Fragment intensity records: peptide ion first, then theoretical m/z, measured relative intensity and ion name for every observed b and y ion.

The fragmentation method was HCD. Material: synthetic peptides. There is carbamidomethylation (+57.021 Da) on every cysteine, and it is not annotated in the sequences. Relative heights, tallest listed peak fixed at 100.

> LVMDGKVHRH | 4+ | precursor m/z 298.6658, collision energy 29
156.077 82 y1
213.160 12 b2
225.122 23 y3²⁺
245.145 14 y6³⁺
274.656 26 y4²⁺
294.162 17 b8³⁺
312.178 58 y2
338.704 17 y5²⁺
367.214 98 y6²⁺
424.728 88 y7²⁺
449.237 98 y3
490.248 70 y8²⁺
548.305 100 y4
676.400 7 y5
733.422 17 y6
848.449 18 y7

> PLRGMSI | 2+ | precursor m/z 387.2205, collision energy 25
132.102 56 y1
211.144 6 b2
212.637 3 b4²⁺
219.134 56 y2
278.157 21 b5²⁺
321.673 56 b6²⁺
367.245 9 b3
424.267 5 b4
555.307 75 b5
563.297 47 y5
642.339 100 b6
676.381 88 y6

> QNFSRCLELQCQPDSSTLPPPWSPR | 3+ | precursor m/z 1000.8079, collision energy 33
175.119 5 y1
243.109 4 b2
272.172 6 y2
321.672 5 y5²⁺
359.204 5 y3
370.198 15 y6²⁺
418.724 18 y7²⁺
518.237 5 b8²⁺
638.809 2 b10²⁺
642.336 15 y5
718.824 3 b11²⁺
739.389 16 y6
793.341 2 b6
836.441 100 y7
906.425 5 b7
949.525 11 y8
1035.468 16 b8
1050.573 5 y9
1131.518 6 b19²⁺
1137.605 8 y10
1148.552 14 b9
1224.637 10 y11
1276.610 14 b10
1436.679 29 y24²⁺
1436.717 29 y13
1564.699 11 b12

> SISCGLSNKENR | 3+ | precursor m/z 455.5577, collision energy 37
175.119 22 y1
201.123 27 b2
273.653 1 y4²⁺
288.155 1 b3
289.162 48 y2
330.675 4 y5²⁺
374.191 14 y6²⁺
418.204 26 y3
430.733 6 y7²⁺
459.244 18 y8²⁺
505.208 1 b5
539.259 22 y9²⁺
546.299 23 y4
582.775 24 y10²⁺
660.342 32 y5
747.374 100 y6
860.458 19 y7
917.480 79 y8
1077.511 2 y9
1164.543 1 y10

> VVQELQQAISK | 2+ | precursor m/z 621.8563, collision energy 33
147.113 23 y1
199.144 57 b2
234.145 91 y2
327.203 39 b3
337.695 4 y6²⁺
347.229 33 y3
394.237 7 y7²⁺
418.266 48 y4
456.245 24 b4
522.788 9 y9²⁺
546.325 56 y5
569.329 6 b5
572.322 4 y10²⁺
674.383 70 y6
697.388 3 b6
787.467 82 y7
896.484 5 b8
916.510 100 y8
1044.568 89 y9
1143.637 10 y10

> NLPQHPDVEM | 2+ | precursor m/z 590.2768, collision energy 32
150.058 45 y1
228.134 25 b2
279.101 7 y2
476.713 8 y8²⁺
727.308 24 y6
802.384 6 b7
855.367 5 y7
901.453 6 b8
952.419 100 y8

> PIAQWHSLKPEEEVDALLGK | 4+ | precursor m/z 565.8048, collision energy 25
147.113 6 y1
204.134 13 y2
211.144 14 b2
282.181 2 b3
317.218 8 y3
358.221 4 y7²⁺
367.193 13 b6²⁺
410.240 2 b4
410.709 4 b7²⁺
429.900 3 b11³⁺
430.302 4 y4
467.251 2 b8²⁺
472.914 8 b12³⁺
501.340 10 y5
515.928 19 b13³⁺
548.951 9 b14³⁺
551.785 4 y10²⁺
555.633 7 y15³⁺
587.293 18 b15³⁺
596.319 5 b5
600.311 7 y11²⁺
610.972 10 b16³⁺
616.366 23 y6
617.660 3 y16³⁺
644.346 4 b11²⁺
660.346 5 y17³⁺
664.359 4 y12²⁺
684.025 100 y18³⁺
686.362 3 b18³⁺
708.867 4 b12²⁺
715.435 8 y7
720.901 3 y13²⁺
721.720 41 y19³⁺
764.417 24 y14²⁺
773.388 16 b13²⁺
832.946 4 y15²⁺
844.477 5 y8
880.436 3 b15²⁺
915.955 11 b16²⁺
925.986 3 y16²⁺
972.497 8 b17²⁺
973.520 6 y9
1199.615 2 y11

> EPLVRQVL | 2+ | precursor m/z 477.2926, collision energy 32
132.102 49 y1
227.103 3 b2
231.170 11 y2
359.229 2 y3
412.771 16 y7²⁺
515.330 100 y4
614.398 73 y5
723.415 3 b6
727.482 94 y6
822.483 2 b7
824.535 7 y7

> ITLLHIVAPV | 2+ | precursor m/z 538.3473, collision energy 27
118.086 1 y1
215.139 100 y2
286.176 15 y3
289.687 1 b5²⁺
328.223 1 b3
346.229 1 b6²⁺
374.739 1 y7²⁺
385.245 1 y4
395.763 1 b7²⁺
431.281 3 y8²⁺
441.307 1 b4
479.808 4 b9²⁺
481.805 1 y9²⁺
498.329 1 y5
578.366 9 b5
635.388 1 y6
691.450 10 b6
748.472 9 y7
790.519 15 b7
861.556 43 y8
962.603 2 y9

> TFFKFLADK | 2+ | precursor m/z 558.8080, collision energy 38
147.113 58 y1
249.123 75 b2
262.140 67 y2
333.177 64 y3
361.216 6 y6²⁺
396.192 7 b3
428.242 4 b7²⁺
434.750 5 y7²⁺
446.261 59 y4
508.284 6 y8²⁺
593.329 100 y5
671.355 13 b5
721.424 51 y6
784.439 3 b6
868.493 59 y7
1015.561 4 y8

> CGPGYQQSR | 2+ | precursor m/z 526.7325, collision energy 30
175.119 2 y1
218.059 18 b2
262.151 9 y2
315.112 5 b3
372.134 4 b4
390.210 5 y3
418.206 100 y7²⁺
446.717 16 y8²⁺
518.268 24 y4
681.331 16 y5
738.353 24 y6
835.406 46 y7
892.427 16 y8

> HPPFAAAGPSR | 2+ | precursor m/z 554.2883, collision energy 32
175.119 3 y1
235.119 33 b2
359.204 1 y3
416.225 4 y4
437.233 16 y9²⁺
479.240 1 b4
485.759 100 y10²⁺
487.262 4 y5
558.299 5 y6
629.337 9 y7
749.373 1 b8
776.405 13 y8
873.458 40 y9
933.458 1 b10
970.510 13 y10

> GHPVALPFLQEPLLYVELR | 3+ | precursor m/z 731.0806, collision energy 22
175.119 3 y1
195.088 9 b2
288.203 5 y2
336.695 11 b7²⁺
410.229 8 b8²⁺
417.246 8 y3
453.276 4 y7²⁺
462.246 5 b5
466.771 37 b9²⁺
501.803 68 y8²⁺
516.314 11 y4
530.801 36 b10²⁺
566.324 7 y9²⁺
575.330 27 b6
595.322 77 b11²⁺
630.353 9 y10²⁺
643.848 7 b12²⁺
679.377 34 y5
686.895 8 y11²⁺
700.390 13 b13²⁺
756.932 21 b14²⁺
792.461 15 y6
808.956 8 y13²⁺
819.451 34 b8
838.464 9 b15²⁺
887.998 5 b16²⁺
932.535 25 b9
1002.598 100 y8
1060.594 9 b10
1131.641 21 y9
1189.636 28 b11
1259.699 14 y10

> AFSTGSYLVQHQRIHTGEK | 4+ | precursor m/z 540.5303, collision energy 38
147.113 100 y1
219.113 48 b2
306.145 16 b3
333.177 30 y3
434.225 71 y4
553.297 28 y9²⁺
571.283 28 y5
617.326 25 y10²⁺
666.860 61 y11²⁺
684.367 14 y6
723.402 37 y12²⁺
804.934 15 y13²⁺
840.469 18 y7
848.450 28 y14²⁺
876.961 43 y15²⁺
968.527 18 y8
1233.645 13 y10